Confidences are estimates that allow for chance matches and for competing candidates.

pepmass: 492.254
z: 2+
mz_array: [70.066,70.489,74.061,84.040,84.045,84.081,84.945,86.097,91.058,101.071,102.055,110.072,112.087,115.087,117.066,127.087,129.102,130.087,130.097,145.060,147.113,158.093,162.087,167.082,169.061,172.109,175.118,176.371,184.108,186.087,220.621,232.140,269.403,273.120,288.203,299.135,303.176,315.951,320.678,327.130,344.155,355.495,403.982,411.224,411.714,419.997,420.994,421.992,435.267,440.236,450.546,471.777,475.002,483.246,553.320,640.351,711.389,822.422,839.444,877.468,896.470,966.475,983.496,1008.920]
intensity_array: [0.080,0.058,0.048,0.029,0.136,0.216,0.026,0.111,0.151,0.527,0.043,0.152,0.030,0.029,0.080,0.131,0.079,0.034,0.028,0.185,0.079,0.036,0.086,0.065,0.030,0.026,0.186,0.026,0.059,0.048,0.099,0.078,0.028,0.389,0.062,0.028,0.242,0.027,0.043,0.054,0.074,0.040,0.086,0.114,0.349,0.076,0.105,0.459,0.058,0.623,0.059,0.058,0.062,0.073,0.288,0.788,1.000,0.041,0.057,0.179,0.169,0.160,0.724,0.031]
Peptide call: SGQASLH(+57.02)AR
Reliability: toss-up, 40%
Runners-up: something else, toss-up, 60%
Neutral mass: 982.493 Da
Ions assigned: y1 175.12, y3 440.24, y4 553.32, y5 640.35, y5 2+ 320.68, y6 711.39, y7 839.44, y8 896.47, b2 145.06, b3 273.12, b4 344.16, y1-NH3 158.09, y7-NH3 822.42, y7-H2O 2+ 411.22, y7-NH3 2+ 411.71, b4-NH3 327.13, a2 117.07, parent-H2O 2+ 483.25, parent 983.50, internal GQ 186.09, immonium Q-NH3 84.05, immonium L/I 86.10, immonium Q 101.07, immonium H 110.07, immonium R-NH3 112.09

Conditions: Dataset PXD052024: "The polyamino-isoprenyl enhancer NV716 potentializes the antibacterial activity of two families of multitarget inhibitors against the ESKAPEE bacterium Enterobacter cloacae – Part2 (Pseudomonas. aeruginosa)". Material from Pseudomonas aeruginosa BWHPSA046 was analysed. Sample conditions: strain: PAO1; material: total cell lysate; extract: streptavidin enrichment of desthiobiotin-clicked proteins. Proteins were subjected to digestion with trypsin. Measurements were performed with Q Exactive Plus as the instrument. These are deconvoluted peaks, so an ion of higher charge, the precursor included, can appear at its 1+ m/z.